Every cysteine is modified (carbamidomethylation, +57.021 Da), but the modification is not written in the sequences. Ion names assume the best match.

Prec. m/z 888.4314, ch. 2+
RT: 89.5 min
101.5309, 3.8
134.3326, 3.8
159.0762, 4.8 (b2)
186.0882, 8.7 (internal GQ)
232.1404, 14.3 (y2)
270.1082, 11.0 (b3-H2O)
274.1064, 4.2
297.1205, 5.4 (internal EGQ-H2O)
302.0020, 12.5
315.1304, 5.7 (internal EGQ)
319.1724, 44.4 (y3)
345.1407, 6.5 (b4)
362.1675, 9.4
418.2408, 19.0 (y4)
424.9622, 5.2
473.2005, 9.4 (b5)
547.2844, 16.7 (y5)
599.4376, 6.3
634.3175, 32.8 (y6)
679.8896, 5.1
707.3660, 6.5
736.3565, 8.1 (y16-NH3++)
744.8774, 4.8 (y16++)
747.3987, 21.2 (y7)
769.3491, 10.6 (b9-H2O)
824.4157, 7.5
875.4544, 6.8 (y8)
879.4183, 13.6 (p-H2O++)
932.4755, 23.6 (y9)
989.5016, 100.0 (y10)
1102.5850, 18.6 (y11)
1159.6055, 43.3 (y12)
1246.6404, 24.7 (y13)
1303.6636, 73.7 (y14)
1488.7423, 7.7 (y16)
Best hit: ASEGQGSGLGGQLSEVSGR, probability 0.99
Formula: C70H118N24O30; Theoretical neutral mass: 1774.8446 Da; Precursor mass error: +2.1 ppm; Explained intensity: 89%; From protein: Synaptopodin 2-like protein (SYNPO2L, Q9H987); Residues: 368-386; Organism: Homo sapiens; Precursor neutral mass: 1774.848 Da

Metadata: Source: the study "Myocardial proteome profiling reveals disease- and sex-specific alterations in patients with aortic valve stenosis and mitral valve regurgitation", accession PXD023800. Sample species: Homo sapiens. Sample conditions: run type: pooled QC; method: Q Exactive HF-X, label-free data-dependent acquisition, unfractionated. The proteins were cleaved with trypsin. The data were collected using HCD fragmentation.